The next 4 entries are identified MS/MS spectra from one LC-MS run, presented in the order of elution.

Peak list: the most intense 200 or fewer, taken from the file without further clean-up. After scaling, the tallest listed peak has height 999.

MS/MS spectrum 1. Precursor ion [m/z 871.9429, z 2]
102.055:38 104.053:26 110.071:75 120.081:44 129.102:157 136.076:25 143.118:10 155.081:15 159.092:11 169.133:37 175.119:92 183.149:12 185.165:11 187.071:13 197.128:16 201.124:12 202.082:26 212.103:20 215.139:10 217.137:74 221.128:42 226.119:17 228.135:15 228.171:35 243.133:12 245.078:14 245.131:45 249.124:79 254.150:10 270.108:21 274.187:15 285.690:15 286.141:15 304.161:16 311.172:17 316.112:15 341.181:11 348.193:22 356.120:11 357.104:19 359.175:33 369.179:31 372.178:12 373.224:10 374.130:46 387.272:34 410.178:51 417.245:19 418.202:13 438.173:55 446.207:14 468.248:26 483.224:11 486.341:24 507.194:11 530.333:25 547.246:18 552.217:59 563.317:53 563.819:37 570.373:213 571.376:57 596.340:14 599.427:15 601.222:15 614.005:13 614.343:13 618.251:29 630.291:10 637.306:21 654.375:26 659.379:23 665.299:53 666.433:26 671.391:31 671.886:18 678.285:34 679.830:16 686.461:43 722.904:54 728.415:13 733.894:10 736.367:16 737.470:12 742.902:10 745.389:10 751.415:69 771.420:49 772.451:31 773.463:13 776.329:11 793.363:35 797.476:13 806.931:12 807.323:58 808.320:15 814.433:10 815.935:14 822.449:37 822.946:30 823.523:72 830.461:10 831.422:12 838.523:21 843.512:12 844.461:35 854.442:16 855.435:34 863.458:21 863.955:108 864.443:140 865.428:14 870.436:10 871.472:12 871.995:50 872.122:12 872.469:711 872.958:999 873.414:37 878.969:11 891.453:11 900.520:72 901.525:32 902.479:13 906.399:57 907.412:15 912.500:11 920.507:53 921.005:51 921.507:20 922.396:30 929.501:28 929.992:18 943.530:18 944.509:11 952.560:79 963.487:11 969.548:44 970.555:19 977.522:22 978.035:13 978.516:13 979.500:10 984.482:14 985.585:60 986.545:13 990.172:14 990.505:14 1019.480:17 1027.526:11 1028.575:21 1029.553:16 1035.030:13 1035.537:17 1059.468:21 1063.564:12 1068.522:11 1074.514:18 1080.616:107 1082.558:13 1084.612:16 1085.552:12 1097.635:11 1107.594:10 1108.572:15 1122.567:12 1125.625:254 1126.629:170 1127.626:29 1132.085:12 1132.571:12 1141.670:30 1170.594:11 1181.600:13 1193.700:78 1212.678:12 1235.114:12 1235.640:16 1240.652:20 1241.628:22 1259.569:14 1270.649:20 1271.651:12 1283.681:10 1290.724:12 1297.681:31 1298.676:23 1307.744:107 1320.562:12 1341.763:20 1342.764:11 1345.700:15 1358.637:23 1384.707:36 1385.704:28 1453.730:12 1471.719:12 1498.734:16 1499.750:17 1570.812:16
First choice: MLNSGDPQGALELLER
Certainty: near certain
Protein: Tetratricopeptide repeat protein (Amuc_1744, B2UMK6)
Assignments: [(175.12, "y1"), (304.16, "y2"), (417.25, "y3"), (530.33, "y4"), (659.38, "y5"), (772.45, "y6"), (900.52, "y8"), (1028.58, "y9"), (1125.63, "y10"), (563.32, "y10^2"), (1240.65, "y11"), (1297.68, "y12"), (1384.71, "y13"), (1498.73, "y14"), (245.13, "b2"), (359.18, "b3"), (446.21, "b4"), (618.25, "b6"), (601.22, "b6-NH3"), (217.14, "a2"), (270.11, "int. GDP"), (374.13, "int. NSGD"), (102.06, "Imm-E"), (104.05, "Imm-M"), (563.82, "y10^2 13C"), (901.53, "y8 13C"), (1126.63, "y10 13C"), (1127.63, "y10 13C2"), (1298.68, "y12 13C"), (1385.70, "y13 13C"), (1499.75, "y14 13C")]
Further peaks fit a co-eluting peptide: VKKVGPGMPVEITGFSETPNVGDELVEMENER (4+), giving b2 228.17, y3 418.20, y4 547.25, b7 666.43, y5 678.29, y7 906.40, y8 1019.48

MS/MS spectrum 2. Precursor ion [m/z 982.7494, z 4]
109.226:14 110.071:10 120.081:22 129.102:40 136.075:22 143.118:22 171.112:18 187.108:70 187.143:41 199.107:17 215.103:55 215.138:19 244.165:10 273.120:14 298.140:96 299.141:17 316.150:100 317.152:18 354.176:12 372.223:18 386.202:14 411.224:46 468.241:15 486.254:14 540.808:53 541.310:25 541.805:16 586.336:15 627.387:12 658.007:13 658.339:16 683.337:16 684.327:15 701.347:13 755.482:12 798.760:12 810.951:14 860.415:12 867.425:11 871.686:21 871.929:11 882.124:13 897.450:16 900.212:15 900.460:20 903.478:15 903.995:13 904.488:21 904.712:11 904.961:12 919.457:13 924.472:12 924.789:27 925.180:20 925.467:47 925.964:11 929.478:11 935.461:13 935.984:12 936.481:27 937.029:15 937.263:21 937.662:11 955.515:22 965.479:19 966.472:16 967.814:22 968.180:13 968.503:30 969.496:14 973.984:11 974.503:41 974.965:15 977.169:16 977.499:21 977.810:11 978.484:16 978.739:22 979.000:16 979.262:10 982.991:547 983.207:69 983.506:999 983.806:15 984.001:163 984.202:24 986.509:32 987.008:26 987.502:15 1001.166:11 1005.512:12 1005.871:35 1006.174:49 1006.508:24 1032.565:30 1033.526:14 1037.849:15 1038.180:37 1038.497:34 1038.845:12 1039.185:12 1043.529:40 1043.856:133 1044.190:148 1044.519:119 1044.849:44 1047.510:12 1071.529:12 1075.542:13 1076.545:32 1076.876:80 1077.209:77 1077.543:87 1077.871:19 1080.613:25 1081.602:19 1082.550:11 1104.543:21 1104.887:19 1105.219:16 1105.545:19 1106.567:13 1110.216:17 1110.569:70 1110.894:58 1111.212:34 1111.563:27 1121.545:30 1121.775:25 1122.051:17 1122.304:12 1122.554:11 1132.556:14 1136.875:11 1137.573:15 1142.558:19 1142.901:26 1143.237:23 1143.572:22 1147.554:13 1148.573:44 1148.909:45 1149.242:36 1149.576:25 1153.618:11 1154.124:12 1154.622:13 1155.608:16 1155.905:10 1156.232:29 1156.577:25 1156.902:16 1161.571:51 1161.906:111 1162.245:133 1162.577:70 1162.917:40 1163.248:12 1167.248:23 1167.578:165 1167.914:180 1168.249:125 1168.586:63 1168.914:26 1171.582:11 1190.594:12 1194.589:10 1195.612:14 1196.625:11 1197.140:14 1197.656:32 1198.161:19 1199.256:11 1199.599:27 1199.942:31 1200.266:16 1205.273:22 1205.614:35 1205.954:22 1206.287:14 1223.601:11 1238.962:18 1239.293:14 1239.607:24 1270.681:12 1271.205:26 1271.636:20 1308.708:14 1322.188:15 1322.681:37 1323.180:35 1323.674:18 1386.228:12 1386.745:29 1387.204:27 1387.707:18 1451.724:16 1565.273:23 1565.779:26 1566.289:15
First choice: DVTLGNTVNNEQCFSSGVKEGEVVIIDGMHKVRPGAK
Certainty: very likely
Protein: Efflux transporter, RND family, MFP subunit (Amuc_2029, B2UP68)
Assignments: [(372.22, "y4"), (627.39, "y6"), (755.48, "y7"), (1080.61, "y10"), (540.81, "y10^2"), (1195.61, "y11"), (1308.71, "y12"), (1081.60, "y20^2"), (1153.62, "y22^2"), (1270.68, "y24^2"), (1322.19, "y25^2"), (1386.23, "y26^2"), (924.47, "y26^3"), (1005.51, "y28^3"), (1043.53, "y29^3"), (1076.55, "y30^3"), (1110.22, "y31^3"), (1167.25, "y33^3"), (1271.64, "y36^3"), (215.10, "b2"), (316.15, "b3"), (486.25, "b5"), (701.35, "b7"), (129.10, "y1-H2O"), (298.14, "b3-H2O"), (411.22, "b4-H2O"), (468.24, "b5-H2O"), (683.34, "b7-H2O"), (684.33, "b7-NH3"), (187.11, "a2"), (978.48, "precursor-NH3^4"), (273.12, "int. GNT"), (386.20, "int. TLGN"), (110.07, "Imm-H"), (120.08, "Imm-F"), (299.14, "b3-H2O 13C"), (317.15, "b3 13C"), (541.31, "y10^2 13C"), (978.74, "precursor-NH3^4 13C"), (1043.86, "y29^3 13C"), (1044.19, "y29^3 13C2"), (1044.52, "y29^3 13C3"), (1076.88, "y30^3 13C"), (1077.21, "y30^3 13C2"), (1077.54, "y30^3 13C3"), (1154.12, "y22^2 13C"), (1154.62, "y22^2 13C2"), (1196.63, "y11 13C"), (1322.68, "y25^2 13C"), (1323.18, "y25^2 13C2"), (1323.67, "y25^2 13C3")]

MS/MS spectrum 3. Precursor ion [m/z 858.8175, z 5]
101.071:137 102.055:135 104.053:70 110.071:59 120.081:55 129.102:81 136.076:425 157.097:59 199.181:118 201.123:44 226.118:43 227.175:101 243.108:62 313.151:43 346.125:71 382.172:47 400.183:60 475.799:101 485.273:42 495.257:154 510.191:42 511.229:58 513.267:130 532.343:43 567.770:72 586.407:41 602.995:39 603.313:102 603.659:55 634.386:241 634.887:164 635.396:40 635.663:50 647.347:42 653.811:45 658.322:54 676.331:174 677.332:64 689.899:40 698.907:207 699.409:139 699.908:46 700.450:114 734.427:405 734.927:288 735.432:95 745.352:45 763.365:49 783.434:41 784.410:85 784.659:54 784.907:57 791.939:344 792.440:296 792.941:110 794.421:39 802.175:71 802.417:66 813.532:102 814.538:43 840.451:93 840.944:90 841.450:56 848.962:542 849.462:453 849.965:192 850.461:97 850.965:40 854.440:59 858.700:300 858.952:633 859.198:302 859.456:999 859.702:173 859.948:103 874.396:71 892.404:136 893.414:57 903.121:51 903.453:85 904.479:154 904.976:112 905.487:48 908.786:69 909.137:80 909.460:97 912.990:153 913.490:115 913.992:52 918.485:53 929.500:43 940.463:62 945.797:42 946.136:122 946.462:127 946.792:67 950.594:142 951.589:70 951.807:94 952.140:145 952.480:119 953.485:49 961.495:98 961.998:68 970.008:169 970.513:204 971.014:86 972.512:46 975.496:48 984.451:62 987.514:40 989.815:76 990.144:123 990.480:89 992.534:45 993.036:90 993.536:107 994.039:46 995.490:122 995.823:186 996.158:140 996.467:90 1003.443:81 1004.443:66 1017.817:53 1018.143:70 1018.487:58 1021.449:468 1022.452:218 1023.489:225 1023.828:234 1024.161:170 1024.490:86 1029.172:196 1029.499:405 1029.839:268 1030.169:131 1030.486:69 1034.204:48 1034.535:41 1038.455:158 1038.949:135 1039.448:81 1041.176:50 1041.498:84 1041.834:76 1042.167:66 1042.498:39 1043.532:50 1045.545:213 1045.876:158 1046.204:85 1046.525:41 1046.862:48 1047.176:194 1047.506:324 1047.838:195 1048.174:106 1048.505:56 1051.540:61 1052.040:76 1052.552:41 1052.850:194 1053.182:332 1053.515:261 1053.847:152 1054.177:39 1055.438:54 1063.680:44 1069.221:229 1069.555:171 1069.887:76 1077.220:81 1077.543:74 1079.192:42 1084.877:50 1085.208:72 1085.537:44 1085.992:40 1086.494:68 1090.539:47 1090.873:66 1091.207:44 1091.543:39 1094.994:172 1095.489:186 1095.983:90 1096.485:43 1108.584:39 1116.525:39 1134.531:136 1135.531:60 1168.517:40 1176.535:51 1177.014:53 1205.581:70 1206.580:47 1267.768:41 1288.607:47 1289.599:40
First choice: SPQSLYSEEIATMEGGHEELYNQNDAEGFIHLNGLRLK
Certainty: near certain
Protein: Argininosuccinate synthase (argG, B2UP27)
Assignments: [(586.41, "y5"), (700.45, "y6"), (813.53, "y7"), (950.59, "y8"), (475.80, "y8^2"), (1063.68, "y9"), (532.34, "y9^2"), (1267.77, "y11"), (634.39, "y11^2"), (698.91, "y12^2"), (734.43, "y13^2"), (791.94, "y14^2"), (848.96, "y15^2"), (912.99, "y16^2"), (970.01, "y17^2"), (1051.54, "y18^2"), (908.79, "y24^3"), (951.81, "y25^3"), (995.49, "y26^3"), (1029.17, "y27^3"), (1052.85, "y28^3"), (1090.54, "y29^3"), (313.15, "b3"), (400.18, "b4"), (513.27, "b5"), (676.33, "b6"), (763.37, "b7"), (892.40, "b8"), (1021.45, "b9"), (1134.53, "b10"), (1205.58, "b11"), (1038.46, "b19^2"), (1094.99, "b20^2"), (1176.54, "b21^2"), (129.10, "y1-H2O"), (689.90, "y12-H2O^2"), (783.43, "y14-NH3^2"), (840.45, "y15-NH3^2"), (904.48, "y16-NH3^2"), (961.50, "y17-NH3^2"), (382.17, "b4-H2O"), (495.26, "b5-H2O"), (658.32, "b6-H2O"), (745.35, "b7-H2O"), (874.40, "b8-H2O"), (1003.44, "b9-H2O"), (1116.53, "b10-H2O"), (1288.61, "b12-H2O"), (1085.99, "b20-H2O^2"), (157.10, "a2"), (485.27, "a5"), (201.12, "int. SL"), (226.12, "int. PQ"), (243.11, "int. NQ"), (346.13, "int. SEE"), (101.07, "Imm-Q"), (102.06, "Imm-E"), (104.05, "Imm-M"), (110.07, "Imm-H"), (120.08, "Imm-F"), (136.08, "Imm-Y"), (634.89, "y11^2 13C"), (677.33, "b6 13C"), (699.41, "y12^2 13C"), (699.91, "y12^2 13C2"), (734.93, "y13^2 13C"), (735.43, "y13^2 13C2"), (792.44, "y14^2 13C"), (792.94, "y14^2 13C2"), (814.54, "y7 13C"), (849.46, "y15^2 13C"), (849.97, "y15^2 13C2"), (850.46, "y15^2 13C3"), (893.41, "b8 13C"), (904.98, "y16-NH3^2 13C"), (913.49, "y16^2 13C"), (913.99, "y16^2 13C2"), (952.14, "y25^3 13C"), (952.48, "y25^3 13C2"), (962.00, "y17-NH3^2 13C"), (970.51, "y17^2 13C"), (971.01, "y17^2 13C2"), (995.82, "y26^3 13C"), (996.16, "y26^3 13C2"), (1004.44, "b9-H2O 13C"), (1022.45, "b9 13C"), (1029.50, "y27^3 13C"), (1029.84, "y27^3 13C2"), (1030.17, "y27^3 13C3"), (1038.95, "b19^2 13C"), (1039.45, "b19^2 13C2"), (1052.04, "y18^2 13C"), (1053.18, "y28^3 13C"), (1053.52, "y28^3 13C2"), (1053.85, "y28^3 13C3"), (1086.49, "b20-H2O^2 13C"), (1090.87, "y29^3 13C"), (1091.21, "y29^3 13C2"), (1091.54, "y29^3 13C3"), (1095.49, "b20^2 13C"), (1095.98, "b20^2 13C2"), (1096.49, "b20^2 13C3"), (1135.53, "b10 13C"), (1206.58, "b11 13C")]

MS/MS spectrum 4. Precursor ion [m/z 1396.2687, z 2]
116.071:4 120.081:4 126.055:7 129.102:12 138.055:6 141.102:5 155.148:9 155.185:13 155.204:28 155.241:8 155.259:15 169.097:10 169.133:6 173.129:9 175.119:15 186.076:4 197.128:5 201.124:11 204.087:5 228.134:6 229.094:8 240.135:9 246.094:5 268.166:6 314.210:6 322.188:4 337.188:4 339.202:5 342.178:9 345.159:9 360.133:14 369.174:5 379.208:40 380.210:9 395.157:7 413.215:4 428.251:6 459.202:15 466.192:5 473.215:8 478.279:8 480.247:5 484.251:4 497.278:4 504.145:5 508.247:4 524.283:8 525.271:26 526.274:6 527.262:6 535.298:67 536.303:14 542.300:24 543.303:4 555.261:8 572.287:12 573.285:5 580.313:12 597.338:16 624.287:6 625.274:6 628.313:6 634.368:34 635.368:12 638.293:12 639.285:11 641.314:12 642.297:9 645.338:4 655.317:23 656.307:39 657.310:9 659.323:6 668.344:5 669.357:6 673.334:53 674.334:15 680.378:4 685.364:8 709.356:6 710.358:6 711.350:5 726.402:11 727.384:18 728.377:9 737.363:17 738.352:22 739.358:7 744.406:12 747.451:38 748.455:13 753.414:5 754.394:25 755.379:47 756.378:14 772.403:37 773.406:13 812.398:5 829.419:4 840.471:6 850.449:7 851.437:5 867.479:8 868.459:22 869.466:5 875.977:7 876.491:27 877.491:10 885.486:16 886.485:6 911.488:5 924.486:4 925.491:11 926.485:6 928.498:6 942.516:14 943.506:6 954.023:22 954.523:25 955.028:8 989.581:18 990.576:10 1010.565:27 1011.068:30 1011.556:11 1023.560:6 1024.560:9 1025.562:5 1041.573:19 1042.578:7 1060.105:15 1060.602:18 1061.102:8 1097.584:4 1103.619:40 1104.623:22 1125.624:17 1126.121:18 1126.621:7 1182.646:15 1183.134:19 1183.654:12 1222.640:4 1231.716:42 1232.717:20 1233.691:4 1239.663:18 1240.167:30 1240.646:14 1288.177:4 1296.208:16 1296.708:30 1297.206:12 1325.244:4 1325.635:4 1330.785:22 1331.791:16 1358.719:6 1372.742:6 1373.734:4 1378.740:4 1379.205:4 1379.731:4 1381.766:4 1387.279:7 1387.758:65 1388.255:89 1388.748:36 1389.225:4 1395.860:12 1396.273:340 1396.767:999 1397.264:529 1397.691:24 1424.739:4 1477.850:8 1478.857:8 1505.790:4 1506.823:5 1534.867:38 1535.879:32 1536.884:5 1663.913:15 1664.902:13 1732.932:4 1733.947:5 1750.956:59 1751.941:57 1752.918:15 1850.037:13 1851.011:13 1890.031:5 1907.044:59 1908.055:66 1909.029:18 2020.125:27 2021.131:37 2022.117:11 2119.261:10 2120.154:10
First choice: SLLNNMVIGVSEGFVKNLEIVGVGFR
Certainty: near certain
Protein: Large ribosomal subunit protein uL6 (rplF, B2UQM5)
Assignments: [(175.12, "y1"), (322.19, "y2"), (379.21, "y3"), (478.28, "y4"), (535.30, "y5"), (634.37, "y6"), (747.45, "y7"), (876.49, "y8"), (989.58, "y9"), (1103.62, "y10"), (1231.72, "y11"), (1330.79, "y12"), (1477.85, "y13"), (1534.87, "y14"), (1663.91, "y15"), (1750.96, "y16"), (875.98, "y16^2"), (1850.04, "y17"), (1907.04, "y18"), (954.02, "y18^2"), (2020.13, "y19"), (1010.57, "y19^2"), (1060.11, "y20^2"), (1125.62, "y21^2"), (1182.65, "y22^2"), (1239.66, "y23^2"), (1296.21, "y24^2"), (201.12, "b2"), (314.21, "b3"), (428.25, "b4"), (542.30, "b5"), (673.33, "b6"), (772.40, "b7"), (885.49, "b8"), (942.52, "b9"), (1041.57, "b10"), (1732.93, "y16-H2O"), (1890.03, "y18-NH3"), (524.28, "b5-H2O"), (525.27, "b5-NH3"), (655.32, "b6-H2O"), (656.31, "b6-NH3"), (754.39, "b7-H2O"), (755.38, "b7-NH3"), (867.48, "b8-H2O"), (868.46, "b8-NH3"), (924.49, "b9-H2O"), (925.49, "b9-NH3"), (1023.56, "b10-H2O"), (1024.56, "b10-NH3"), (173.13, "a2"), (645.34, "a6"), (744.41, "a7"), (1387.76, "precursor-NH3^2"), (228.13, "int. LN"), (229.09, "int. NN"), (342.18, "int. LNN"), (345.16, "int. NMV"), (360.13, "int. NNM"), (459.20, "int. NNMV"), (473.22, "int. LNNM"), (120.08, "Imm-F"), (380.21, "y3 13C"), (526.27, "b5-NH3 13C"), (536.30, "y5 13C"), (543.30, "b5 13C"), (635.37, "y6 13C"), (657.31, "b6-NH3 13C"), (674.33, "b6 13C"), (748.46, "y7 13C"), (756.38, "b7-NH3 13C"), (773.41, "b7 13C"), (869.47, "b8-NH3 13C"), (877.49, "y8 13C"), (886.49, "b8 13C"), (954.52, "y18^2 13C"), (955.03, "y18^2 13C2"), (990.58, "y9 13C"), (1011.07, "y19^2 13C"), (1025.56, "b10-NH3 13C"), (1042.58, "b10 13C"), (1060.60, "y20^2 13C"), (1061.10, "y20^2 13C2"), (1104.62, "y10 13C"), (1126.12, "y21^2 13C"), (1126.62, "y21^2 13C2"), (1232.72, "y11 13C"), (1240.17, "y23^2 13C"), (1296.71, "y24^2 13C"), (1297.21, "y24^2 13C2"), (1331.79, "y12 13C"), (1388.26, "precursor-NH3^2 13C"), (1388.75, "precursor-NH3^2 13C2"), (1478.86, "y13 13C"), (1535.88, "y14 13C"), (1536.88, "y14 13C2"), (1664.90, "y15 13C"), (1733.95, "y16-H2O 13C"), (1908.06, "y18 13C"), (2021.13, "y19 13C")]

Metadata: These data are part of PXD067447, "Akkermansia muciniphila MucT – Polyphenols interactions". The sample comes from Akkermansia muciniphila ATCC BAA-835. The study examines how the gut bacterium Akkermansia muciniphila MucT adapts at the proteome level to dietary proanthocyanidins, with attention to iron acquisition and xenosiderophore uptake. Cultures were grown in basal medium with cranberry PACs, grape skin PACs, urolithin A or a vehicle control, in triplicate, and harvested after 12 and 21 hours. Experimental condition: strain: MucT (ATCC BAA-835); material: cells; medium: basal medium; treatment: vehicle control; time: 21 h. The peptides come from proteins digested with trypsin. Mass spectrometer: Orbitrap Exploris 480. Fragmentation method: HCD.